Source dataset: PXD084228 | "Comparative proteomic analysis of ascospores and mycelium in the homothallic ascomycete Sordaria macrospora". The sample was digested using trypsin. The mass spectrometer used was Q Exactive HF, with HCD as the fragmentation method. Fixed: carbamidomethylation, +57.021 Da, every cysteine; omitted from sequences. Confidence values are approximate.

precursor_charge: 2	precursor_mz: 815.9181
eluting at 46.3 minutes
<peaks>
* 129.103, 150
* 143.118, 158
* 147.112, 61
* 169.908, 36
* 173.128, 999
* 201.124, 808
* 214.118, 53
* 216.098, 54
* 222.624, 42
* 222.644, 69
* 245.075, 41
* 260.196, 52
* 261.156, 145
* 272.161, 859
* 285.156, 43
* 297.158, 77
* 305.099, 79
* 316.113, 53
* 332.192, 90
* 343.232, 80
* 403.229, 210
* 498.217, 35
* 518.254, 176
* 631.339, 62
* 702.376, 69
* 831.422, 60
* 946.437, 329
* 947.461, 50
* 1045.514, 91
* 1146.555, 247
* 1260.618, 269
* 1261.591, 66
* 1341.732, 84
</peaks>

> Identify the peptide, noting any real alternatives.
SIAVNTVDEALDAANK
Assignment confidence: 99%
Runners-up: none

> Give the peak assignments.
147.112 y1; 261.156 y2; 332.192 y3; 403.229 y4; 518.254 y5; 631.339 y6; 702.376 y7; 831.422 y8; 946.437 y9; 1045.514 y10; 1146.555 y11; 1260.618 y12; 201.124 b2; 272.161 b3; 129.103 y1-H2O; 173.128 a2; 214.118 internal VN; 216.098 internal NT; 245.075 internal DE; 285.156 internal AVN; 316.113 internal DEA

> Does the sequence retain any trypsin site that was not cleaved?
None were missed.

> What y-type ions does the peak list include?
y1, y2, y3, y4, y5, y6, y7, y8, y9, y10, y11 and y12.

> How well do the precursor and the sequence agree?
The calculated m/z equals 815.9178; accordingly, the error equals +0.4 ppm.

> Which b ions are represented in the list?
b2 and b3.